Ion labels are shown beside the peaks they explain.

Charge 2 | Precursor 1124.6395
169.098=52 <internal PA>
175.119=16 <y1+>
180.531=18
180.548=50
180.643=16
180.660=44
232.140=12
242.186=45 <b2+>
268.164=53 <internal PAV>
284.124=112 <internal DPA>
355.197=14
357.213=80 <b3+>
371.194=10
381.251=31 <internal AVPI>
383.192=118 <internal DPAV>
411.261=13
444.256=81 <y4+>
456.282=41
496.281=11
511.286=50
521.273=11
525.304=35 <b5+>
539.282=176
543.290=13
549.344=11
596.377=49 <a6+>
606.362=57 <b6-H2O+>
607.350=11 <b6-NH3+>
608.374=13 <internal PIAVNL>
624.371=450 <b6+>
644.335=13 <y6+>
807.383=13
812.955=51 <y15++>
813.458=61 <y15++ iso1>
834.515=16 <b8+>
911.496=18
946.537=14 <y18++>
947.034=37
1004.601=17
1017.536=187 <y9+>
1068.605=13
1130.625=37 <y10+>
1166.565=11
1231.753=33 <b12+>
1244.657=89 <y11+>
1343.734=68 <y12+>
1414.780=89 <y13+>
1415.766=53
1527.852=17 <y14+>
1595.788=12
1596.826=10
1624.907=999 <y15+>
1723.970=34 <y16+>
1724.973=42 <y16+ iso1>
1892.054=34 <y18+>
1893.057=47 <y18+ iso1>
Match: LKDPAVPIAVNLPLYAEPATR - 99%
Modifications: none | Precursor error: +0.8 ppm | Intensity explained: 82% | Bond coverage: 13 of 20 | Protein: Electron transfer flavoprotein-ubiquinone oxidoreductase (Pden_0425, A1AZ45) | Location: 472-492 | Species: Paracoccus denitrificans

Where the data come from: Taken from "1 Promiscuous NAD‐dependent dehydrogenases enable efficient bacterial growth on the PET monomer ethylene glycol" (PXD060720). This sample is of Paracoccus denitrificans SD1 origin. Sample conditions: material: cells. Proteins were proteolysed with trypsin. Spectra were acquired by HCD fragmentation; the instrument was Orbitrap Exploris 480.